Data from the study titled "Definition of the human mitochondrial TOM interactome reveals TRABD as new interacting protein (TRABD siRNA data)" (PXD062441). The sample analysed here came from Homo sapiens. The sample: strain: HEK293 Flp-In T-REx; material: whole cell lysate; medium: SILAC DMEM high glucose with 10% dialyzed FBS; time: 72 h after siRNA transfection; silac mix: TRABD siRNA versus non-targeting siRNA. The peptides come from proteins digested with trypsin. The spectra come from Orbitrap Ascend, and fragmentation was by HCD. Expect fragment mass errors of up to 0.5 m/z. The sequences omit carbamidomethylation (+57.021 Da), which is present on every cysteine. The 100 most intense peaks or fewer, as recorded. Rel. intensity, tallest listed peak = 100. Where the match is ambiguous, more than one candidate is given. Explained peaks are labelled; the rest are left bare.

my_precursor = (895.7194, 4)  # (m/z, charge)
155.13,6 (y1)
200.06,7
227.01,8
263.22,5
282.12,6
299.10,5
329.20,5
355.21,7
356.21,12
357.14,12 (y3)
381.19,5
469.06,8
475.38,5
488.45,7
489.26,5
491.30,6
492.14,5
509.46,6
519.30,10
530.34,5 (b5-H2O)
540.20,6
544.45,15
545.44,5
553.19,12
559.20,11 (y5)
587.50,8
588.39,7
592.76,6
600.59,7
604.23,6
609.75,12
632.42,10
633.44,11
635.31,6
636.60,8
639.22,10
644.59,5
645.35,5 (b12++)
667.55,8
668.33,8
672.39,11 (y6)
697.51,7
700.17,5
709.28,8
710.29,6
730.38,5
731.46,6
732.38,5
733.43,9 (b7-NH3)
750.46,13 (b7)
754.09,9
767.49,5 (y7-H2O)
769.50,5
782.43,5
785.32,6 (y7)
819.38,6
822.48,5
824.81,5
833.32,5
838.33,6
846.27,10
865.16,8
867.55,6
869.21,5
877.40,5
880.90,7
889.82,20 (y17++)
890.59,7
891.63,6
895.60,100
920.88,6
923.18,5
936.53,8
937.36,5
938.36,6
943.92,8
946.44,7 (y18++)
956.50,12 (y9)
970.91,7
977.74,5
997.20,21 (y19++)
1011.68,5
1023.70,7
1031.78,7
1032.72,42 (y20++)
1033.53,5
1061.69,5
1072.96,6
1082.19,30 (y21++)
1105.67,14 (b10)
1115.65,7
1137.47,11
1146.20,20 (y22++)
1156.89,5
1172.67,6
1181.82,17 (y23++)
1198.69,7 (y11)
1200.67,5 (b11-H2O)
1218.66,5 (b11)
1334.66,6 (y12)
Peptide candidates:
  QSK[+8.0142]PVTTPEEIAQVATISANGDK[+8.0142]EIGNIISDAMK[+8.0142]: 0.99
Calculated monoisotopic mass: 3578.8564 Da
Share of listed intensity explained: 32%
Bond coverage: 17 of 33
Protein match: 60 kDa heat shock protein, mitochondrial (HSPD1, P10809)
Neutral mass: 3578.848 Da